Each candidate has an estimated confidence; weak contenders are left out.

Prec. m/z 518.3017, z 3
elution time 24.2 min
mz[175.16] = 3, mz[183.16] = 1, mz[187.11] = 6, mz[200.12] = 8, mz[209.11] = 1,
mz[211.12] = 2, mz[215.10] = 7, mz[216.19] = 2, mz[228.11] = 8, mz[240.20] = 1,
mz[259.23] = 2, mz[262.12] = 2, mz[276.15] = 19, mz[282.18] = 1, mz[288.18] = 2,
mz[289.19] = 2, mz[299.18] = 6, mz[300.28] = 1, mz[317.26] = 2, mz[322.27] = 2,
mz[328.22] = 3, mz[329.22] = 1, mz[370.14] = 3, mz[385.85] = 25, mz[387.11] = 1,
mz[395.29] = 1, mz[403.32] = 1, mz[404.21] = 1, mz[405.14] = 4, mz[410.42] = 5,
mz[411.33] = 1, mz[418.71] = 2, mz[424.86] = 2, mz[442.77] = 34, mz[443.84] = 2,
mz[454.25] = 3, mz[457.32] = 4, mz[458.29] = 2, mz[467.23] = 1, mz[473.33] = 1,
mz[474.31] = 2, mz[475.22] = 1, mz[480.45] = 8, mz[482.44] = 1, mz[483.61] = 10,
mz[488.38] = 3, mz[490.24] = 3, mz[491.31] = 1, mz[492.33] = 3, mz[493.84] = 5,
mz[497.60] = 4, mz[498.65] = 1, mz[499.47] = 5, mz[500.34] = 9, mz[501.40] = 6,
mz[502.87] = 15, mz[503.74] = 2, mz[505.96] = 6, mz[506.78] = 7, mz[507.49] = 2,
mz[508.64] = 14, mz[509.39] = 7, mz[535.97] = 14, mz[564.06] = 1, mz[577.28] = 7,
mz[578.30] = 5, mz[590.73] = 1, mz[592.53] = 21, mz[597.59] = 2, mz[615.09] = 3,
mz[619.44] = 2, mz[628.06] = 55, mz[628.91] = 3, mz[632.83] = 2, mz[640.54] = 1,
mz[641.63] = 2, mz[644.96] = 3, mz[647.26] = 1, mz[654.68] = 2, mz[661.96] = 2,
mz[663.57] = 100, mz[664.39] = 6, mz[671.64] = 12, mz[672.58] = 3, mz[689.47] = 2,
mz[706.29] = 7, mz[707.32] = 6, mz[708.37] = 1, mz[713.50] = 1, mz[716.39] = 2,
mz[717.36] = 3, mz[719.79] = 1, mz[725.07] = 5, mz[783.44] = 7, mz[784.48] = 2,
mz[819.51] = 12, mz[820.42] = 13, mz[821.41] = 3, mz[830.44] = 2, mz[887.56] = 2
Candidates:
* NLAAIK[+57.0215]DVAARPTR	75%
* NLAAIKD[+57.0215]VAARPTR	15%
Positional isomers that this scan does not fully resolve.
Source protein: Putative succinate-semialdehyde dehydrogenase [NADP(+)] 2 (gabD2, P9WNX7)
Location: 14-27
Organism: Mycobacterium tuberculosis
Observed mass: 1551.883 Da
What each peak is under the best match: y1 (175.16), y2 (276.15), y7(2+) (385.85), y9(2+) (535.97), y10(2+) (592.53), y11(2+) (628.06), y12(2+) (663.57), y12(3+) (442.77), b2 (228.11), b3 (299.18), b4 (370.14), b7 (783.44), b2-NH3 (211.12), a2 (200.12), b7 M+1 (784.48)

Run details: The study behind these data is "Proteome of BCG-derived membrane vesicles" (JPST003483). Sample: Mycobacterium tuberculosis variant bovis BCG. Conditions of this sample: strain: BCG; material: membrane vesicles; extract: SDS-PAGE in-gel tryptic digest. Peptides were generated by digestion with trypsin. For these measurements the instrument was LTQ Orbitrap Velos Pro. Expect fragment mass errors of up to 0.5 m/z.